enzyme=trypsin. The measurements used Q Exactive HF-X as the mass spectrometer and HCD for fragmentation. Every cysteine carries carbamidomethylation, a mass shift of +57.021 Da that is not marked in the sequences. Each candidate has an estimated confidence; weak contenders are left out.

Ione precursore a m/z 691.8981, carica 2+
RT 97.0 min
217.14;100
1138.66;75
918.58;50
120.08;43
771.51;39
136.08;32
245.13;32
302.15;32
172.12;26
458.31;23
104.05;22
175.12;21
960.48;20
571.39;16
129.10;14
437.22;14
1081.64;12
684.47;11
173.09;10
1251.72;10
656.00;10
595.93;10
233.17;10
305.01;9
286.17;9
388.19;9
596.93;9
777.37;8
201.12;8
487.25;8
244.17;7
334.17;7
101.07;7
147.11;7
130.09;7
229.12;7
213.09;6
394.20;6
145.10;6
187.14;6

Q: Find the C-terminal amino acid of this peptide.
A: R = arginine.

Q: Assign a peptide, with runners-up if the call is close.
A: MLGYFSLIGLLR - secure, 99%

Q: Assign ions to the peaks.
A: {"imm. M": 104.05, "imm. F": 120.08, "imm. Y": 136.08, "y1": 175.12, "internal SL": 201.12, "a2": 217.14, "b2": 245.13, "b3": 302.15, "internal LGY": 334.17, "y4": 458.31, "y5": 571.39, "y6": 684.47, "y7": 771.51, "y8": 918.58, "y9": 1081.64, "y10": 1138.66}

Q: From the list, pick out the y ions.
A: y1, y4, y5, y6, y7, y8, y9 and y10.

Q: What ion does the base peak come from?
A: Identity of m/z 217.14: a2 - the first 2 residues (ML), charge 1+, minus CO.

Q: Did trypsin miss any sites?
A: No site was missed.